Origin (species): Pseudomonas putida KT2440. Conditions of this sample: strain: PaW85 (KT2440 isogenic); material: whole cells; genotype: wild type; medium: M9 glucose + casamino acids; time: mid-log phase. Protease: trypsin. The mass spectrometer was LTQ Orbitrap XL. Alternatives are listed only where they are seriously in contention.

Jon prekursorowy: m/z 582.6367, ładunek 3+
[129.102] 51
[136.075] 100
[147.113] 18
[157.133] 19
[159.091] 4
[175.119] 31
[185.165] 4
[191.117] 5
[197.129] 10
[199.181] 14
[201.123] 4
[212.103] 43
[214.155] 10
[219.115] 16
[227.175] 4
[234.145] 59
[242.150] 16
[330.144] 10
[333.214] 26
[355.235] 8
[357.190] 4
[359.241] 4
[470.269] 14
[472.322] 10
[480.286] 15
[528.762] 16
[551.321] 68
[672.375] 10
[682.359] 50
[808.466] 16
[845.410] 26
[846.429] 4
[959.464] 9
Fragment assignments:
147.11 → y1
234.15 → y2
333.21 → y3
480.29 → y4
551.32 → y5
682.36 → y6
959.46 → y8
528.76 → y9^2
242.15 → b2
355.24 → b3
129.10 → y1-18
672.38 → b6-18
214.16 → a2
191.12 → internal AF-28
199.18 → internal LL-28
212.10 → internal PN
219.12 → internal AF
227.18 → internal LL
136.08 → imm(Y)
Best match: QLLFTSPNYMAFVSK [0.99]
Calculated monoisotopic mass: 1744.8858 Da; Intensity explained: 77%; Cleavages seen: 10 of 14; Measured neutral mass: 1744.888 Da